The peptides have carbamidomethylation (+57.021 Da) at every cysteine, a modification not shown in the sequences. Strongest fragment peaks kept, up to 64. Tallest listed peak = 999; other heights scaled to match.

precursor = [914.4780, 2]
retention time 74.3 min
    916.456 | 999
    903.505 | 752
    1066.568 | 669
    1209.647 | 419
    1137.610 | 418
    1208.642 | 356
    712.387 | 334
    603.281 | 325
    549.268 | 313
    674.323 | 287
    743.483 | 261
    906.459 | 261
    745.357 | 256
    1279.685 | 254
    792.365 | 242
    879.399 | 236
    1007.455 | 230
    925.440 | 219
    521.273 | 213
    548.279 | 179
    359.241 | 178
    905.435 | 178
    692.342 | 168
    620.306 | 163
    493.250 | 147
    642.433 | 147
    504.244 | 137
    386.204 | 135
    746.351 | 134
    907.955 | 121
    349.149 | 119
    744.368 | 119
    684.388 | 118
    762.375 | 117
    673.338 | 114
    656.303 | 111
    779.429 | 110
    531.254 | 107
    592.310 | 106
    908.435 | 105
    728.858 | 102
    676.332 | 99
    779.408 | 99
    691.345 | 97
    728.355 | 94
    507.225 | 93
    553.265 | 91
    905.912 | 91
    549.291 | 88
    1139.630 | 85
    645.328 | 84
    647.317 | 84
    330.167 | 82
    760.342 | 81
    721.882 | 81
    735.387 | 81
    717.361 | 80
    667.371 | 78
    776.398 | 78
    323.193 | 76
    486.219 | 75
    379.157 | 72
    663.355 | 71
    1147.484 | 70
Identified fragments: y_3 +LAR 359.24, y_6 +GLL 642.43, y_7 +T 743.48, y_8 +C 903.51, y_9 +Y 1066.57, y_10 +A 1137.61, y_11 +A 1208.64, y_12 +A 1279.69, y_13++ +Y 721.88, b_4 386.20, b_5 +Y 549.27, b_6 +A 620.31, b_7 +A 691.35, b_8 +A 762.38, b_9 +Y 925.44, b_5-H2O 531.25, b_6-NH3 603.28, b_7-H2O 673.34, b_7-NH3 674.32, b_8-H2O 744.37, b_8-NH3 745.36, a_5 521.27, a_6 592.31, int. NYA 349.15, y_11 isotope 1209.65
Peptide: GLTNYAAAYCTGLLLAR
Match probability: 0.99
Mods: only the fixed ones
Elemental formula: C81H130N22O24S
Monoisotopic mass: 1826.9349 Da
Share of listed intensity explained: 52%
Cleavages seen: 9 of 16
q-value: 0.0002
Order not shown by the fragments: G1-N4, G12-L14, L15-R17

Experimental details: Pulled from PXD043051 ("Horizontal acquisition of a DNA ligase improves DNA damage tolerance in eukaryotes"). Sample: Adineta vaga. Conditions of this sample: material: whole animal soluble protein extract. Enzyme used for proteolysis: trypsin. Analysis was carried out on timsTOF Pro.